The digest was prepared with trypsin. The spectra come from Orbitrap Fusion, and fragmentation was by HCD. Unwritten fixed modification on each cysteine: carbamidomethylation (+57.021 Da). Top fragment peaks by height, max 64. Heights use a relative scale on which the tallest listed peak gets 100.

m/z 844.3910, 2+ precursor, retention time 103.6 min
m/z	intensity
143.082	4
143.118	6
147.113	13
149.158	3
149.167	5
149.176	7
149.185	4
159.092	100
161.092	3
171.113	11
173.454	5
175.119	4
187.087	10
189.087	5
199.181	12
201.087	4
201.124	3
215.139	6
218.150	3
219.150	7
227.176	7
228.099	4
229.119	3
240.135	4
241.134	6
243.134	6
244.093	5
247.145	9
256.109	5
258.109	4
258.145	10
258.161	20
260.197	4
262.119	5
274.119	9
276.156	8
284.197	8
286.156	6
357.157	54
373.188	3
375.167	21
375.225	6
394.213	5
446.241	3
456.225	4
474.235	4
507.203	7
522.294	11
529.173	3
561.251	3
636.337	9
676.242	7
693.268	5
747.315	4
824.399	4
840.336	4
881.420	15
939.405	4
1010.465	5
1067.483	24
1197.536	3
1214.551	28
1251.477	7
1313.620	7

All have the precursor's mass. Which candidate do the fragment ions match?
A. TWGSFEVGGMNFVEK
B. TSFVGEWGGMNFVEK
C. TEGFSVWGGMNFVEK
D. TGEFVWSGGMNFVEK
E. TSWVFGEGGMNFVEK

Answer E: TSWVFGEGGMNFVEK. Count of matched b and y ions: 7 for A, 9 for B, 8 for C, 7 for D and 14 for E.

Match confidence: 0.99
Identified fragments: 147.113: y1+, 159.092: imm(W), 161.092: a2+, 189.087: b2+, 201.124: internal-VE-CO, 219.150: internal-VF-CO, 229.119: internal-VE, 244.093: internal-GEG, 247.145: internal-VF, 256.109: internal-SW-H2O, 258.145: y2-H2O+, 258.161: internal-WV-CO, 262.119: internal-NF, 274.119: internal-SW, 276.156: y2+, 286.156: internal-WV, 357.157: b3-H2O+, 373.188: internal-SWV, 375.167: b3+, 375.225: y3+, 446.241: a4+, 456.225: b4-H2O+, 474.235: b4+, 522.294: y4+, 636.337: y5+, 824.399: y7+, 881.420: y8+, 1010.465: y9+, 1067.483: y10+, 1197.536: y11-NH3+, 1214.551: y11+, 1313.620: y12+